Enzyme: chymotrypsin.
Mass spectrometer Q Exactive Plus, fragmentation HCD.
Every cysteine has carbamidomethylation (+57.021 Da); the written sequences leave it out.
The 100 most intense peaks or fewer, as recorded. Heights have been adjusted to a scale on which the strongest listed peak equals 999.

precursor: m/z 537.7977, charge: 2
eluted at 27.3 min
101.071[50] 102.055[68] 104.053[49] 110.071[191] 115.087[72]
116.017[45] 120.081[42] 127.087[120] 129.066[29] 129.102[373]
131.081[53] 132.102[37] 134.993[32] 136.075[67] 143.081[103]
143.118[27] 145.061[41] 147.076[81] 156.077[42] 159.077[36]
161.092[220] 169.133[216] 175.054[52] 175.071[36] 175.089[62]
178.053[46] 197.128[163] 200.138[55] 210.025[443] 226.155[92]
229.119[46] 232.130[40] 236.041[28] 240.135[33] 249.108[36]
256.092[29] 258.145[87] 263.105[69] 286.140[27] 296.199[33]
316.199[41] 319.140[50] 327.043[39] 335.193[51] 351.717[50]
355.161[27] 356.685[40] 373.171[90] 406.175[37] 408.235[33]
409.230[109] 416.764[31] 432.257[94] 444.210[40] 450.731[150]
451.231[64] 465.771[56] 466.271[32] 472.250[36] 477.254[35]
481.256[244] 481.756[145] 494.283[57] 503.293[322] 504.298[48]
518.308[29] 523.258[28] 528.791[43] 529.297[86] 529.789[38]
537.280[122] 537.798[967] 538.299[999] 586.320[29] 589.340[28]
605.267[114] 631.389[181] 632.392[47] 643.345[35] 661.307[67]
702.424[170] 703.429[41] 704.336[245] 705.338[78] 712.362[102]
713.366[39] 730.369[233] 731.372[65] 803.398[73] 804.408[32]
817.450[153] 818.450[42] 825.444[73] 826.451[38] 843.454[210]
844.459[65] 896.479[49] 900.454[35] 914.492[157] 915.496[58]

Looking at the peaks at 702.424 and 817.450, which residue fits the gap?
The difference is 115.026, which corresponds to aspartate (D), residue mass 115.027.

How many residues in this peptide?
11 amino acid residues.

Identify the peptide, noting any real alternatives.
SGLDAKASGRL
Confidence: almost certain, 99%

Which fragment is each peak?
y1+ 132.102, y4+ 432.257, y5+ 503.293, y6+ 631.389, y6++ 316.199, y7+ 702.424, y7++ 351.717, y8+ 817.450, y8++ 409.230, y9++ 465.771, y10++ 494.283, b2+ 145.061, b3+ 258.145, b4+ 373.171, b5+ 444.210, b7+ 643.345, b8+ 730.369, b10++ 472.250, b3-H2O+ 240.135, b4-H2O+ 355.161, b8-H2O+ 712.362, b8-H2O++ 356.685, p-H2O++ 528.791, p++ 537.798, GLD internal 286.140, y9++ M+1 466.271, y5+ M+1 504.298, p++ M+1 538.299, y6+ M+1 632.392, y7+ M+1 703.429, b8-H2O+ M+1 713.366, b8+ M+1 731.372, y8+ M+1 818.450